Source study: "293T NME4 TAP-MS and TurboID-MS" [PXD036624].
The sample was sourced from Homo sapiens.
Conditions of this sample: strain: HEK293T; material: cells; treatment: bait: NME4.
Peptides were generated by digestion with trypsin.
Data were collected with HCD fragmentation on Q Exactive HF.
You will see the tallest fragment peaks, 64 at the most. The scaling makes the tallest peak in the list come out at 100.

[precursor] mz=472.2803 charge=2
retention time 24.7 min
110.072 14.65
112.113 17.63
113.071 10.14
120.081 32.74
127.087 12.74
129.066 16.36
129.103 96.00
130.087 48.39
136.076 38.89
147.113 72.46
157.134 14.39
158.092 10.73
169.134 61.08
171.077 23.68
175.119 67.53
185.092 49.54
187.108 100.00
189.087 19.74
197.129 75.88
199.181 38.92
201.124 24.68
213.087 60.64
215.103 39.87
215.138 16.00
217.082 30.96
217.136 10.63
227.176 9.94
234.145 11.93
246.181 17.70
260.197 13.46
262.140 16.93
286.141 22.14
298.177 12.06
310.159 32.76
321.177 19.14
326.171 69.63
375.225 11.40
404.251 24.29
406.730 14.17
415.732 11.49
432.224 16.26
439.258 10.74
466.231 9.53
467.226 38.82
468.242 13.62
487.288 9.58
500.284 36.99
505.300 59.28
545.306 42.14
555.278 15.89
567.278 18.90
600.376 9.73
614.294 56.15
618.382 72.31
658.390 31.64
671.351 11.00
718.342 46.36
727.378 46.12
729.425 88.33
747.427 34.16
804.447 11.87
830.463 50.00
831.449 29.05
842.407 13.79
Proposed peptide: [Delta:H(2)C(2)]-LGELTGTVK
Confidence: probable
Modifications: an acetaldehyde adduct on the N-terminus | Precursor error: +7.9 ppm | Backbone bonds with an ion: 7 of 8 | Protein match: Mitochondrial import inner membrane translocase subunit TIM44 (TIMM44, O43615) | Taxon: Homo sapiens | Observed mass: 942.546 Da | Residues the ladder does not order: G6-T7
Peak identities: a1 112.113; y1-18 129.103; y1-17 130.087; y1 147.113; a2 169.134; b2 197.129; y2 246.181; a3 298.177; b3 326.171; y4 404.251; b4 439.258; y5-18 487.288; y5 505.300; y6-18 600.376; y6 618.382; y7 747.427; y8 804.447